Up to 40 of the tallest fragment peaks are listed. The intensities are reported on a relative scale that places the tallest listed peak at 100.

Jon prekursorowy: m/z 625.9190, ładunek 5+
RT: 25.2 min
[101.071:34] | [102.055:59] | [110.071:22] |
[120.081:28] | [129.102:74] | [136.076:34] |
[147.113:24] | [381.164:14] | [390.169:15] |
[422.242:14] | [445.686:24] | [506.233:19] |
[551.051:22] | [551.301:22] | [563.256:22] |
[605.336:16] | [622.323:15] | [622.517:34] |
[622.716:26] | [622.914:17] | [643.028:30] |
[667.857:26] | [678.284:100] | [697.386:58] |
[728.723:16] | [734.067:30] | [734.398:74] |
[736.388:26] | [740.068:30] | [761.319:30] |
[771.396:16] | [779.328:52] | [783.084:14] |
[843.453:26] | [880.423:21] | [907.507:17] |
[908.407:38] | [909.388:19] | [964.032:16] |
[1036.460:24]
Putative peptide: SRFDGDTEQYLKTLHGQKLTQEQFQK, confident, 99%
Theoretical neutral mass: 3124.5578 Da
Explained intensity: 76%
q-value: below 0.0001
Protein: PpiC-type peptidyl-prolyl cis-trans isomerase (Amuc_0167, B2ULW7)
Species: Akkermansia muciniphila
Measured neutral mass: 3124.559 Da
Labelled peaks:
101.07,immonium Q
102.06,immonium E
110.07,immonium H
120.08,immonium F
129.10,y1-H2O
136.08,immonium Y
147.11,y1
381.16,b7-H2O^2
390.17,b7^2
422.24,y3
445.69,b8-H2O^2
506.23,b4
563.26,b5
605.34,y15^3
622.32,prec-H2O^5
622.52,prec-NH3^5
622.72,prec-NH3^5 M+1
622.91,prec-NH3^5 M+2
643.03,y16^3
667.86,y11^2
678.28,b6
697.39,y17^3
736.39,y12^2
740.07,y18^3
761.32,b7-H2O
779.33,b7
783.08,y19^3
843.45,y14^2
907.51,y15^2
964.03,y16^2

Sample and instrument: The sample under study is from Akkermansia muciniphila ATCC BAA-835. Sample conditions: strain: MucT (ATCC BAA-835); material: cells; medium: basal medium; treatment: vehicle control; time: 21 h. The peptides result from digestion with trypsin. Recorded with HCD fragmentation (instrument: Orbitrap Exploris 480).